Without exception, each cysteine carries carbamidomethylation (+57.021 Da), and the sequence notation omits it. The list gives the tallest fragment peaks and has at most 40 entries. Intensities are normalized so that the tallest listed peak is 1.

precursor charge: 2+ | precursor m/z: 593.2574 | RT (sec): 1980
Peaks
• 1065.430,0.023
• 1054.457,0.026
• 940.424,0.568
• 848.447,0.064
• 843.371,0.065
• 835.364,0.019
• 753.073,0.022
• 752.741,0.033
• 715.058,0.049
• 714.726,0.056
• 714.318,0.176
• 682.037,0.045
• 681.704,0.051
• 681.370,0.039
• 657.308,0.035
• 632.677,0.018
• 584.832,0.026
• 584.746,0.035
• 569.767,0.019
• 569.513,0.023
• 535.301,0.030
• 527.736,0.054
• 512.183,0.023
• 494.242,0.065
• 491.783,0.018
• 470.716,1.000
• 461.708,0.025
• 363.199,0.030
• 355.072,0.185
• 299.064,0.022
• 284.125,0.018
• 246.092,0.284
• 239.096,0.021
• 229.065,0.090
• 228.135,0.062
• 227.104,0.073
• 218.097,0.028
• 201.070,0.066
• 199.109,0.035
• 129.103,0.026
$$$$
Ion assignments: [(470.716, "y8^2"), (940.424, "y8"), (246.092, "b2"), (229.065, "b2-NH3"), (227.104, "PE internal"), (494.242, "y4"), (843.371, "y7"), (527.736, "y9^2"), (657.308, "y5"), (584.746, "prec-NH3^2"), (199.109, "PE-CO internal"), (363.199, "y3"), (218.097, "a2"), (461.708, "y8-H2O^2"), (512.183, "b5-NH3"), (284.125, "PEG internal")]
Interpretation: MNPEGYMTSR [firm]
Modified residues: none
Chemical formula: C48H76N14O17S2
Theoretical neutral mass: 1184.4954 Da
Precursor mass error: +4.1 ppm
Share of listed intensity explained: 68%
Bonds covered: 6 of 9
Order taken from the database: E4-G5, T8-R10

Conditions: Biological source: Homo sapiens. Ion dissociation was performed by HCD.